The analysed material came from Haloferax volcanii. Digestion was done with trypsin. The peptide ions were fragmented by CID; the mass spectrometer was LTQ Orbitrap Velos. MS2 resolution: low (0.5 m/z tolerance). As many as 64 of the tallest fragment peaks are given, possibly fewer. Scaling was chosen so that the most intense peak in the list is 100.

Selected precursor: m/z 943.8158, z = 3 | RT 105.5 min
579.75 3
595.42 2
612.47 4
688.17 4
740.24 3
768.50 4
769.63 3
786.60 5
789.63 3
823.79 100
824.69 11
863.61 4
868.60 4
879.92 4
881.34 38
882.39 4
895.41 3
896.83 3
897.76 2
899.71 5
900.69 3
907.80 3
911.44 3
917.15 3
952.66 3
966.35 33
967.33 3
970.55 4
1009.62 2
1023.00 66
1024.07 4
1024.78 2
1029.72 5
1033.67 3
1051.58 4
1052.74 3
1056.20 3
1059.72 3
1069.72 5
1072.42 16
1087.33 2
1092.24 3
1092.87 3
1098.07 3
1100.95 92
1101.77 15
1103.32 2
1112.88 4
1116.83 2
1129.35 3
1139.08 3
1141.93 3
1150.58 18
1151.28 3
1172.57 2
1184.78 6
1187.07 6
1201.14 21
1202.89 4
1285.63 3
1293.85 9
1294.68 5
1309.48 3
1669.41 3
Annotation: {"y(16)++": 823.79, "y(17)++": 881.34, "y(20)++": 1023.00, "y(21)++": 1072.42, "y(22)++": 1100.95, "y(23)++": 1150.58, "y(24)++": 1201.14, "y(26)++": 1293.85, "b(8)": 786.60, "b(10)": 970.55, "b(11)": 1069.72, "b(12)": 1184.78, "b(6)-H2O": 612.47, "b(10)-H2O": 952.66, "y(19)++ or b(20)++": 966.35}
Assignment: DQGETVGVIAVDPSSPYTGGAVLGDRIR, probability 0.90
Molecular formula: C121H197N35O43
Monoisotopic mass: 2828.4305 Da
Backbone bonds with an ion: 9 of 27
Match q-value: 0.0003
Organism: Haloferax volcanii
Observed mass: 2828.426 Da
Order not shown by the fragments: D1-Q2, G3-E4, I9-A10, P13-R28